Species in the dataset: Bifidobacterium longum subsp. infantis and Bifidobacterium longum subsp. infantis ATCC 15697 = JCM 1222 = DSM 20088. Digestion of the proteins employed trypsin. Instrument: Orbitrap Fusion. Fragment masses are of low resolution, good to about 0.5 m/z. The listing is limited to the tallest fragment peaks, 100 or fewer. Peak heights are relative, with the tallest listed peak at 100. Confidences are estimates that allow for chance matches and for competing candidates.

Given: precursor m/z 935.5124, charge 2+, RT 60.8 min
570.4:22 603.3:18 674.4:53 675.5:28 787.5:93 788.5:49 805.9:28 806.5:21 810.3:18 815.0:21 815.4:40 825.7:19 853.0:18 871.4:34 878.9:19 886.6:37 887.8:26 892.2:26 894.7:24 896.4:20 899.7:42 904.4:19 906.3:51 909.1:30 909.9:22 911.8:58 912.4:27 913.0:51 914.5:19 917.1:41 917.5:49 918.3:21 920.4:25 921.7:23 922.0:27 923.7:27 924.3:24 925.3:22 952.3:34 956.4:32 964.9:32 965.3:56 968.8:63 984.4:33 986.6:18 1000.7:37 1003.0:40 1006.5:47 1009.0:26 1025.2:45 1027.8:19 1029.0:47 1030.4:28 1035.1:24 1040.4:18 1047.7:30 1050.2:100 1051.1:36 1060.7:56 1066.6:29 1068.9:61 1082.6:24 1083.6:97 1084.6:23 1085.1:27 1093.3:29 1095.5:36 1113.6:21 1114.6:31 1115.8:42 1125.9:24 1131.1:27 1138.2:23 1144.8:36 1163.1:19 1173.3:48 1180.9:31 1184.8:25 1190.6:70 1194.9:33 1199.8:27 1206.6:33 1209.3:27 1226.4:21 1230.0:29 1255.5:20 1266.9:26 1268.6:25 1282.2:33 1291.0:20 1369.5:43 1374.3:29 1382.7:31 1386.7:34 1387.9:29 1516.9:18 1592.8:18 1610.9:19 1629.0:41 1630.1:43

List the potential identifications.
IQIEGDTNLVLAEDVLK [near certain, 99%]

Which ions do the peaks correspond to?
603.3 [y5], 674.4 [y6], 675.5 [y6 M+1], 787.5 [y7], 788.5 [y7 M+1], 815.0 [y15++], 871.4 [b8], 886.6 [y8], 887.8 [y8 M+1], 984.4 [b9], 1066.6 [b10-NH3], 1083.6 [b10], 1084.6 [b10 M+1], 1113.6 [y10], 1386.7 [y13], 1592.8 [b15-H2O], 1610.9 [b15], 1629.0 [y15], 1630.1 [y15 M+1]